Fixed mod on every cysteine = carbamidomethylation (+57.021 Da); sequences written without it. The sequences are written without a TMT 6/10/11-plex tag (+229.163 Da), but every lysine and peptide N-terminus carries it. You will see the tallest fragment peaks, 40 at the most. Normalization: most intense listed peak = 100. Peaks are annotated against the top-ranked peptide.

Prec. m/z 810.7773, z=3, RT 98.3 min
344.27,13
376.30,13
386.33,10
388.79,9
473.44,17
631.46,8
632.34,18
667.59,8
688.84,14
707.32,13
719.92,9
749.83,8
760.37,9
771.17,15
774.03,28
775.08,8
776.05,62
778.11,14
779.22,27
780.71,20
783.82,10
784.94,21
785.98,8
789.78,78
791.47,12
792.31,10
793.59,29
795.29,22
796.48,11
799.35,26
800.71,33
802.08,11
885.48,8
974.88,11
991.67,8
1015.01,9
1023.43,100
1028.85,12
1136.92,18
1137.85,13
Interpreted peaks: 376.30 = y1; 473.44 = y2; 388.79 = y4^2; 780.71 = y10^2; 974.88 = y14^2; 1023.43 = y15^2; 386.33 = b1; 667.59 = b4; 719.92 = b10^2; 707.32 = y9^2 or b5-17
Call: RPPSGFFLFCSEFRPK
Confidence in the match: confident, 98%
Monoisotopic mass: 2429.3084 Da | Error: +0.7 ppm | Matched intensity: 27% | Bonds covered: 8 of 15 | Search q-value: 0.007 | Measured neutral mass: 2429.310 Da

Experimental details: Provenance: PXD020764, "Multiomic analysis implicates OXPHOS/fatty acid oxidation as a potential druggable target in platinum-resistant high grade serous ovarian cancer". Sampled organism(s): Homo sapiens. Experimental condition: material: cells; health: high grade serous ovarian cancer; extract: acetyl-lysine peptide enrichment (acetylome); multiplexed conditions: cell line pairs (platinum-sensitive and resistant), carboplatin 8 h, 24 h or vehicle, plus bridge channel. Protease for the digest: trypsin. Fragmentation: CID; instrument: Orbitrap Fusion. Fragment m/z values are accurate only to about 0.5.